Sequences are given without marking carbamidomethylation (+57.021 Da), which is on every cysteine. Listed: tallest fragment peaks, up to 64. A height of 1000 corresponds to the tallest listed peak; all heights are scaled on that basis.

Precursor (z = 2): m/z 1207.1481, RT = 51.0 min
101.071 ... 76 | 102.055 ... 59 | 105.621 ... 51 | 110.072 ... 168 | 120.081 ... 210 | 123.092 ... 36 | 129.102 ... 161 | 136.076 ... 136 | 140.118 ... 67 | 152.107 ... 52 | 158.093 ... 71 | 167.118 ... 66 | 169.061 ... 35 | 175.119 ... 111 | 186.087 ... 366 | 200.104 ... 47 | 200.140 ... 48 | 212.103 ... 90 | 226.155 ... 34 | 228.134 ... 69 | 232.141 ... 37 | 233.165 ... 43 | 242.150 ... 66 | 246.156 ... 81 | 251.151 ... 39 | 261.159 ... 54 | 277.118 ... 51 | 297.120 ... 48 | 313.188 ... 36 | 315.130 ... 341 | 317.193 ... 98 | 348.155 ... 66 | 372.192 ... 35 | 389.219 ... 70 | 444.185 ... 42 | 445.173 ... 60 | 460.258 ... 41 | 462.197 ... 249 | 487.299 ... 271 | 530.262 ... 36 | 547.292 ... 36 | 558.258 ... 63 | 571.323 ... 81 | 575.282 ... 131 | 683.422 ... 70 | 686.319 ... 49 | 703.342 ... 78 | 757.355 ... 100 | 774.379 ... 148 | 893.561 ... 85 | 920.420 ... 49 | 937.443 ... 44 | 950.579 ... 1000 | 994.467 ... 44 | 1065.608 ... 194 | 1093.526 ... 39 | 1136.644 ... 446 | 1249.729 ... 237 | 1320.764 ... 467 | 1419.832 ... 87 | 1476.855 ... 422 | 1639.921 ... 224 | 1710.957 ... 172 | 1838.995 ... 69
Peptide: NAEFLQAYGVAIADGPLK(+68.03)GLAAR
Match probability: 99%
Modifications: crotonylation on K18
Chemical formula: C110H173N29O32
Precursor mass error: +0.6 ppm
Share of listed intensity explained: 87%
Organism: Escherichia coli
Order taken from the database: N1-A2, P16-L17, G19-L20
Identified fragments: 101.071 imm(Q), 102.055 imm(E), 120.081 imm(F), 136.076 imm(Y), 158.093 a_2, 169.061 b_2-NH3, 175.119 y_1, 186.087 b_2, 200.104 int QA, 228.134 int GVA, 233.165 int FL-CO, 242.150 int LQ, 246.156 y_2, 261.159 int FL, 277.118 int EF, 297.120 b_3-H2O, 313.188 int LQA, 315.130 b_3, 317.193 y_3, 348.155 int AEF, 389.219 int FLQ, 444.185 b_4-H2O, 445.173 b_4-NH3, 460.258 int FLQA, 462.197 b_4, 487.299 y_5, 547.292 a_5, 558.258 b_5-NH3, 575.282 b_5, 683.422 y_6, 686.319 b_6-NH3, 703.342 b_6, 757.355 b_7-NH3, 774.379 b_7, 893.561 y_8, 920.420 b_8-NH3, 937.443 b_8, 950.579 y_9, 994.467 b_9, 1065.608 y_10, 1093.526 b_10, 1136.644 y_11, 1249.729 y_12, 1320.764 y_13, 1419.832 y_14, 1476.855 y_15, 1639.921 y_16, 1710.957 y_17

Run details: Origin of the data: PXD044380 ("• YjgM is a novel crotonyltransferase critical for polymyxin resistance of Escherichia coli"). The sample originates from Escherichia coli. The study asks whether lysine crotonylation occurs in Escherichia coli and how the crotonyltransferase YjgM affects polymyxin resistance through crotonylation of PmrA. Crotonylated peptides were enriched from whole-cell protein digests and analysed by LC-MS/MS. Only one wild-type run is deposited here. The enzyme used for digestion was trypsin. For these measurements the instrument was Q Exactive and fragmentation was done by HCD.